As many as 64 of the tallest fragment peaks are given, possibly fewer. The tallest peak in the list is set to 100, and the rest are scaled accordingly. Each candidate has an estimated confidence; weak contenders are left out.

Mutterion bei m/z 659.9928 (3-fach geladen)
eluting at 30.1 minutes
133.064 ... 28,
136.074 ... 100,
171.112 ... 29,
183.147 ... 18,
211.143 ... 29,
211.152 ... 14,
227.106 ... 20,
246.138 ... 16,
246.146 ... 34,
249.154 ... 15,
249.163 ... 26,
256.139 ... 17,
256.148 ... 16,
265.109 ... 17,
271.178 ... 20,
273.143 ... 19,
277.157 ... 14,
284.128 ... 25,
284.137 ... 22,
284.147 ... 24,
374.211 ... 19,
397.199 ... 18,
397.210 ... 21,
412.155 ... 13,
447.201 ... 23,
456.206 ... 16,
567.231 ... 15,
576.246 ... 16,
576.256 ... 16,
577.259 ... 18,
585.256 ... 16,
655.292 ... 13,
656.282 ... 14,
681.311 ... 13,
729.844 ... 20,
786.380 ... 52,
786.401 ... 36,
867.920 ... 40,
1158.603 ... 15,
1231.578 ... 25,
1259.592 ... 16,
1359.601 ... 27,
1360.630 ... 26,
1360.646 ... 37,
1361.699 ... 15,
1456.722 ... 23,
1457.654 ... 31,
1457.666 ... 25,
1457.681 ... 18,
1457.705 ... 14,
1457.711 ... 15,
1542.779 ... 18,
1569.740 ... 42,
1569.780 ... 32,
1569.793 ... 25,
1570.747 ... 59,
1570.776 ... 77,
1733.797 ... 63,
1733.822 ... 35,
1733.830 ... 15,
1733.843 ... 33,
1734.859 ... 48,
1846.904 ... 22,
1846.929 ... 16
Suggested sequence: TPEGAEAKPWYEPIYLGG, 0.90
Modifications: none; Theoretical neutral mass: 1976.9520 Da; Protein match: Tumor necrosis factor (TNF, P01375); Residues: 181-198; Species: Homo sapiens
Labelled peaks:
133.064	y2
136.074	immonium Y
171.112	a2
246.146	y3
284.128	int(PEG)
374.211	int(PIY)
447.201	int(PWY)
456.206	b5
567.231	b6-H2O
576.246	int(PWYE)
585.256	b6
656.282	b7
786.380	int(PWYEPI)
1359.601	b12
1456.722	b13
1569.740	b14
1570.747	b14 13C

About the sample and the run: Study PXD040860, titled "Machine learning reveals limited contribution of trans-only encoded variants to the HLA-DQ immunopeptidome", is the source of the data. The biological source of the sample is Homo sapiens. No protease step here; the peptides were measured undigested. Data acquired on TripleTOF 5600.